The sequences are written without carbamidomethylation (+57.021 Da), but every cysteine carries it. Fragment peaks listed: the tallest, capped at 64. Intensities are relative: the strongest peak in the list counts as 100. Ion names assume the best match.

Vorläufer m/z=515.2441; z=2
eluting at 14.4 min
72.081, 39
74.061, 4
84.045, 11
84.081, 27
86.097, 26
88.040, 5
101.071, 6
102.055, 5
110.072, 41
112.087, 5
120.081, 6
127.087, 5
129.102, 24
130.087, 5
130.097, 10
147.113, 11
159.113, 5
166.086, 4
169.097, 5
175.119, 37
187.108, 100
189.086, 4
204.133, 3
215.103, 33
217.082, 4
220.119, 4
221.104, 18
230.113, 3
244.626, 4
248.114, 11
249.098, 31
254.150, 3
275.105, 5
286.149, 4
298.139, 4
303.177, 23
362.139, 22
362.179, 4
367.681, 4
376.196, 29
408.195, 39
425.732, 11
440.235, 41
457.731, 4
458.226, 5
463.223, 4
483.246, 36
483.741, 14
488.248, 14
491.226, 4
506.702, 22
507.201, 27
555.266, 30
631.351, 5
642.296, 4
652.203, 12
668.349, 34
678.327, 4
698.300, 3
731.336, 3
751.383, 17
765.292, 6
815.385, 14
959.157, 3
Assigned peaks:
72.081: imm(V)
84.045: imm(Q-17)
86.097: imm(L/I)
88.040: a1
101.071: imm(Q)
110.072: imm(H)
112.087: imm(R-17)
175.119: y1
187.108: a2
215.103: b2
286.149: y2-17
298.139: b3-64
303.177: y2
362.139: b3
376.196: y6-64^2
408.195: y6^2
425.732: y7-64^2
440.235: y3
457.731: y7^2
483.246: p-64^2
555.266: y4
668.349: y5
751.383: y6-64
815.385: y6
Best candidate: DVM[Oxidation]LDHQR
Confidence: 0.99
Other candidates: none
Mods: oxidation on M3
Chemical formula: C41H68N14O15S
Share of listed intensity explained: 64%
Source protein: PR domain zinc finger protein 15 (PRDM15, P57071)
Organism: Homo sapiens
Order not fixed by the main ion series: none

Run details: The material is from Homo sapiens. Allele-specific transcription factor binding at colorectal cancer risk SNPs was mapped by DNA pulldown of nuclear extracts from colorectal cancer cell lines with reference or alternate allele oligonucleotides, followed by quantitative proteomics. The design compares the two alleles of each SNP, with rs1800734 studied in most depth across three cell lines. Digestion protease: trypsin. Precursors were fragmented using HCD.